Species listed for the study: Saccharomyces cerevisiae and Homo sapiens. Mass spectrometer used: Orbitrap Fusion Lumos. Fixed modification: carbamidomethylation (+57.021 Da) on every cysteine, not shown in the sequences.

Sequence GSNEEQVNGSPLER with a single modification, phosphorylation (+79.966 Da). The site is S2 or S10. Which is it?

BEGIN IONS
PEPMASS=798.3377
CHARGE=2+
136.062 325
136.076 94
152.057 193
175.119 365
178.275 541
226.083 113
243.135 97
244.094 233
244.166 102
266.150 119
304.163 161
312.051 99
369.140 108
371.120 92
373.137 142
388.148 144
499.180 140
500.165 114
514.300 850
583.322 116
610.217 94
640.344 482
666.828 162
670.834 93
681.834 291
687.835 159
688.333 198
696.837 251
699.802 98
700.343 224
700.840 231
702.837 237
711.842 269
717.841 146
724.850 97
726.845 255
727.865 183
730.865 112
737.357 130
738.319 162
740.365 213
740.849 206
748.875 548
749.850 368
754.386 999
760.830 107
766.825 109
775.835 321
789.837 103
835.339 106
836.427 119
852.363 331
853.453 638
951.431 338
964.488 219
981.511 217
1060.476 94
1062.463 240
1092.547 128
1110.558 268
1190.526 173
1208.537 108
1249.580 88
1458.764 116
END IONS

The observation of y(6) at 738.319, y(7) at 852.363 and y(8) at 951.431 is consistent with S10 and inconsistent with S2. The modification is placed on S10, which gives GSNEEQVNGS[+79.9663]PLER.

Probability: 0.99
Ions assigned: 175.119 (y(1)); 304.163 (y(2)); 514.300 (y(4)); 738.319 (y(6)); 852.363 (y(7)); 951.431 (y(8)); 1208.537 (y(10)); 388.148 (b(4)); 583.322 (y(5)-98); 640.344 (y(6)-98); 754.386 (y(7)-98); 835.339 (y(7)-17); 853.453 (y(8)-98); 981.511 (y(9)-98); 1062.463 (y(9)-17); 1110.558 (y(10)-98); 1190.526 (y(10)-18); 760.830 (y(13)-18^2); 371.120 (b(4)-17); 499.180 (b(5)-18); 500.165 (b(5)-17); 226.083 (internal NE-18); 243.135 (internal LE); 244.094 (internal NE); 373.137 (internal NEE)